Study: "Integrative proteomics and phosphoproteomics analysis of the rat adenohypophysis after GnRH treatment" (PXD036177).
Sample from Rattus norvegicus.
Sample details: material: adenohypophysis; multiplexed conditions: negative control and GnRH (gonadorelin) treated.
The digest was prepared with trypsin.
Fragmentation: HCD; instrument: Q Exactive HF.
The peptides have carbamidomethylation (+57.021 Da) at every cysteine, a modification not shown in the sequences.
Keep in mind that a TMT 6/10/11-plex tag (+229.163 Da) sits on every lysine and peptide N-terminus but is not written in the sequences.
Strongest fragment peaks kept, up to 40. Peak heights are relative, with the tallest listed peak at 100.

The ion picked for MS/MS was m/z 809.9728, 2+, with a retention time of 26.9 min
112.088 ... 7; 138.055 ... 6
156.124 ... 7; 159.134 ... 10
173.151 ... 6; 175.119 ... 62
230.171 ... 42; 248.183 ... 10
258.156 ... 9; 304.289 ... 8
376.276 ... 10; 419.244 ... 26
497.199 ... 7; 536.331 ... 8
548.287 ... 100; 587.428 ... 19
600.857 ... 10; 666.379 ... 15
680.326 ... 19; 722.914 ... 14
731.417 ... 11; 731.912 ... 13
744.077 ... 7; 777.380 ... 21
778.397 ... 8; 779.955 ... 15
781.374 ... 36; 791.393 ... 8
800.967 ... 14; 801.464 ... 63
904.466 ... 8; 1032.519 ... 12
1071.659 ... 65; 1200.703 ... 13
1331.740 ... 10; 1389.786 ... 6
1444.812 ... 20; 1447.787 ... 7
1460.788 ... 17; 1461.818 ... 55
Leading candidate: KQLQDEMLR - very high, 99%
Mods: only the fixed ones; Formula: C64[13C]8H125N17[15N]2O20S; Calculated mass: 1617.9278 Da; Mass error: +2.0 ppm; Explained intensity: 63%; Bonds covered: 6 of 8; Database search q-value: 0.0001; Precursor neutral mass: 1617.931 Da; Order taken from the database: L3-D5
Assignments: 112.088 [imm(R-NH3)], 175.119 [y1], 230.171 [tag ion], 419.244 [y3], 536.331 [b5 2+], 548.287 [y4], 587.428 [b1], 600.857 [b6 2+], 666.379 [b7 2+], 722.914 [b8 2+], 800.967 [prec-H2O 2+], 801.464 [prec-NH3 2+], 904.466 [y7], 1032.519 [y8], 1071.659 [b5], 1200.703 [b6], 1331.740 [b7], 1444.812 [b8]